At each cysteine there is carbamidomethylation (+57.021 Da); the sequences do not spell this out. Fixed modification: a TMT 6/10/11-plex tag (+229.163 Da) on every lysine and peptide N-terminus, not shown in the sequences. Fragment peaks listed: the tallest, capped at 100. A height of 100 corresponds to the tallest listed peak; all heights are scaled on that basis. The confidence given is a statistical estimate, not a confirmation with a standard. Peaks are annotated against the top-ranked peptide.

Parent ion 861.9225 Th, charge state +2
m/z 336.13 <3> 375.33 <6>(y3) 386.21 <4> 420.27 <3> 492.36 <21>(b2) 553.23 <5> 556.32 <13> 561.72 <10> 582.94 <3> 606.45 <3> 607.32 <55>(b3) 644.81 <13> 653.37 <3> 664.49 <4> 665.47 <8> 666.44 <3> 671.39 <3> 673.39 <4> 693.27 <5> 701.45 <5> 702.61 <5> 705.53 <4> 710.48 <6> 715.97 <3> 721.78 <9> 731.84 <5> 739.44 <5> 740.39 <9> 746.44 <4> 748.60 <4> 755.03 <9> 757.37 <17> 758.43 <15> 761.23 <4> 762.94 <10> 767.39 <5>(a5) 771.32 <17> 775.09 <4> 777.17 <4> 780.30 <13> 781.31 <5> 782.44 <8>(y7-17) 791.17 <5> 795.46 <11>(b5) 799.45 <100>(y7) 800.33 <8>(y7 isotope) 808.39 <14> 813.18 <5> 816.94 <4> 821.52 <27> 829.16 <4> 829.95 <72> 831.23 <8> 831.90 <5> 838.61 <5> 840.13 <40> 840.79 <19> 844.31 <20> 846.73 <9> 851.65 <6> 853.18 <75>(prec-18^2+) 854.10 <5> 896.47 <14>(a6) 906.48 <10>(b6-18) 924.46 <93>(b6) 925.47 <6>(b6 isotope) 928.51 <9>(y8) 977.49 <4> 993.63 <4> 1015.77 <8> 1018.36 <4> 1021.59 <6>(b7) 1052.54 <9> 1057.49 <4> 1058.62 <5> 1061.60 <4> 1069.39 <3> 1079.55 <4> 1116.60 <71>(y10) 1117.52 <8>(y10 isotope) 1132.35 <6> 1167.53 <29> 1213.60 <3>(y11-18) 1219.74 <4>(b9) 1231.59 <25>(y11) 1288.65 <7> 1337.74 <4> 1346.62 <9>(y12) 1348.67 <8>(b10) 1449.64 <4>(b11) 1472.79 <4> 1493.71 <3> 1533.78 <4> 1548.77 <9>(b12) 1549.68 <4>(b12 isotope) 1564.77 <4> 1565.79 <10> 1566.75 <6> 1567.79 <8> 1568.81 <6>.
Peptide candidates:
  FDDTSEPPTETVR (confidence 0.99)
Modifications: only the fixed ones
Matched intensity: 47%
Bond coverage: 10 of 12
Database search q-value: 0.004
Source protein: Alpha-2-macroglobulin (A2M, Q7SIH1)
Location: 722-734
Taxon: Bos taurus
Measured neutral mass: 1721.830 Da
Termini: one end was not made by the enzyme
Order taken from the database: T4-S5, P8-T9

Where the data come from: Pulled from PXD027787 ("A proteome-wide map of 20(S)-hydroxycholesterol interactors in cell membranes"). The sample was obtained from Mus musculus. Experimental condition: strain: NIH3T3; material: cell lysate; extract: biotinylated 20(S)-hydroxycholesterol probe pulldown; method: TMT6plex labelling, real-time search. Proteins were cut into peptides with trypsin. Frag. method: CID. The fragment scans are low resolution (about ±0.5 m/z).